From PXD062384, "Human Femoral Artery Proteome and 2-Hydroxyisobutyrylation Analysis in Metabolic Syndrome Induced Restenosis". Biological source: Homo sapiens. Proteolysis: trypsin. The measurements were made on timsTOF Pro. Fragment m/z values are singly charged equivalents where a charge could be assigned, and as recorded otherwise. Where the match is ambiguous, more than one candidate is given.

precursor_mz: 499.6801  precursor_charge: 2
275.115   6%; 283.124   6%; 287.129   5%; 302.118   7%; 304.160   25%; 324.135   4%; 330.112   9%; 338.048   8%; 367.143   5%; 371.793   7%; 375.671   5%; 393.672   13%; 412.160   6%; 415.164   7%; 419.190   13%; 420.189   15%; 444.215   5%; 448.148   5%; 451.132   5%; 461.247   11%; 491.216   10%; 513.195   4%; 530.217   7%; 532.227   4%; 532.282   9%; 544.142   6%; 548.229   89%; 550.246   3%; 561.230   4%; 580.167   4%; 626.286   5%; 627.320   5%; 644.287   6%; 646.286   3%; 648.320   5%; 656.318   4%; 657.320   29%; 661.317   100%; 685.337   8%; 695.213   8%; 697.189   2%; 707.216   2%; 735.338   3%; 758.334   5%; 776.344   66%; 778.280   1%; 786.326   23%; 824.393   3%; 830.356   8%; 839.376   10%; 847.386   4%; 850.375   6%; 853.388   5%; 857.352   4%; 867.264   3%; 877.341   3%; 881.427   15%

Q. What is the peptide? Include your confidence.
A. C(cys)DLEDER
How sure: good
Competing matches: -

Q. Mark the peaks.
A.
y_2	304.160
y_3	419.190
y_4	548.229
y_5	661.317
y_6	776.344
b_2	338.048
b_3	451.132
y_4-H2O	530.217
y_5-NH3	644.287
y_6-H2O	758.334

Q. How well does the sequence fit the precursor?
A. Expected m/z 499.6813; deviation -2.5 ppm.